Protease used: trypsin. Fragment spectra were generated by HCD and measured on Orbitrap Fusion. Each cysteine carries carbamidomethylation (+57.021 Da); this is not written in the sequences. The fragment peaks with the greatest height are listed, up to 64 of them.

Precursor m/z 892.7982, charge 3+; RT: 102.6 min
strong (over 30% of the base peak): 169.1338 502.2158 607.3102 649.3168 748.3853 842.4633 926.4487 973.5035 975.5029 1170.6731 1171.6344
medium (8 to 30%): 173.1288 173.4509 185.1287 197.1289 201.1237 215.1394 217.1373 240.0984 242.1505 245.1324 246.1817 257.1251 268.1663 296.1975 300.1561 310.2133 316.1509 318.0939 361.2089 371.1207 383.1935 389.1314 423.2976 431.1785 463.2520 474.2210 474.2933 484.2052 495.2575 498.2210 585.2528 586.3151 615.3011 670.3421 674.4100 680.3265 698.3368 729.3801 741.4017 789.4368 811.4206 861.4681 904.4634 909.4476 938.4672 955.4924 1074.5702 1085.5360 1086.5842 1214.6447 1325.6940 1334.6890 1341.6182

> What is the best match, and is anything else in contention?
1. IKVDGDTIMLQQYPVADDSLIDVK (almost certain)

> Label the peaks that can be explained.
246.1817 y2, 361.2089 y3, 474.2933 y4, 674.4100 y6, 789.4368 y7, 904.4634 y8, 975.5029 y9, 1074.5702 y10, 586.3151 y11 2+, 1334.6890 y12, 729.3801 b7, 842.4633 b8, 973.5035 b9, 1086.5842 b10, 1214.6447 b11, 909.4476 y16-NH3 2+, 955.4924 b9-H2O, 268.1663 internal-PVA, 316.1509 internal-DSL, 318.0939 internal-DDS, 383.1935 internal-PVAD, 389.1314 internal-DGDT, 431.1785 internal-DDSL, 498.2210 internal-PVADD, 585.2528 internal-PVADDS

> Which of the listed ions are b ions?
b7, b8, b9, b10 and b11.

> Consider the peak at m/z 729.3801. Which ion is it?
The peak at m/z 729.3801 is the ion b7, which here means the first 7 residues (IKVDGDT), charge 1+.

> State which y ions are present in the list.
y2, y3, y4, y6, y7, y8, y9, y10, y11 and y12.

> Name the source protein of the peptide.
Valine--tRNA ligase (valS, Q8RHK3), residues 706 to 729.